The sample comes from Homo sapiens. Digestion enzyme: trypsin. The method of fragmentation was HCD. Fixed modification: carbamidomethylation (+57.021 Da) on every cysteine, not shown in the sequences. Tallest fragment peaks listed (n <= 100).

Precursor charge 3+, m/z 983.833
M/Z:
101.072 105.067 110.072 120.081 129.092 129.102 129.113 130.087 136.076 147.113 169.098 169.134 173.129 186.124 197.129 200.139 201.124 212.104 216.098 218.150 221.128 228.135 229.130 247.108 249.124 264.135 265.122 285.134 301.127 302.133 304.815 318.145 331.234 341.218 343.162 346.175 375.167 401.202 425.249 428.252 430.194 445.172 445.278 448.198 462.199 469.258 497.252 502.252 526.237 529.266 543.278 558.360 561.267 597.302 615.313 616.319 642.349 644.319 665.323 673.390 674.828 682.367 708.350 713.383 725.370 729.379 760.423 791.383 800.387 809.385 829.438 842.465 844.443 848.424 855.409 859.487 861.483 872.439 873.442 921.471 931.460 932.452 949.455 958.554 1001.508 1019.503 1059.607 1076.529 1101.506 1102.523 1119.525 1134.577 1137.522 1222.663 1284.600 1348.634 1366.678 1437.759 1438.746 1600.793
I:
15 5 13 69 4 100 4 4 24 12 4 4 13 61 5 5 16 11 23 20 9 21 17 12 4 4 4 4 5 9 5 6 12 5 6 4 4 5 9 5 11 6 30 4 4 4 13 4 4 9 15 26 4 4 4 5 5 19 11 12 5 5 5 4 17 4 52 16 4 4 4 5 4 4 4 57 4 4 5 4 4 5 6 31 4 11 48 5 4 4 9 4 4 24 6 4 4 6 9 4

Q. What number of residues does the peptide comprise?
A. Residues: 26.

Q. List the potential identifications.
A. (carb)-GKPVYHFFGTSTFSQYTVVSDINLAK
Est. probability: 99%
Runners-up: -

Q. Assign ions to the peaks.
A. 129.102 y1-H2O, 120.081 imm(F), 859.487 y8, 760.423 y7, 1059.607 y10, 958.554 y9, 445.278 y4, 558.360 y5, 136.076 imm(Y), 1222.663 y11, 216.098 int. SQ, 228.135 int. IN, 218.150 y2, 644.319 int. PVYHF, 229.130 b2, 725.370 b6, 201.124 y2-NH3, 791.383 b14-H2O++, 101.072 imm(Q), 497.252 int. PVYH, 110.072 imm(H), 147.113 y1, 673.390 y6, 331.234 y3, 430.194 int. SDIN, 212.104 b2-NH3, 1019.503 b8, 221.128 int. TF-CO, 425.249 b4, 302.133 int. VSD, 1437.759 y13, 343.162 int. DIN, 428.252 y4-NH3, 197.129 int. PV, 708.350 b6-NH3, 341.218 int. INL, 401.202 int. VVSD, 200.139 y2-H2O, 674.828 b12-NH3++, 1076.529 b9, 842.465 y8-NH3, 169.134 int. PV-CO, 855.409 b7-NH3, 800.387 b14++, 448.198 int. YHF, 130.087 y1-NH3, 285.134 int. HF, 872.439 b7, 1366.678 b24++, 249.124 int. TF, 1348.634 b12-NH3, 1001.508 b8-H2O, 844.443 a7

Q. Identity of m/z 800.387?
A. Ion b14++ is the peak at m/z 800.387: the first 14 residues (GKPVYHFFGTSTFS), charge 2+.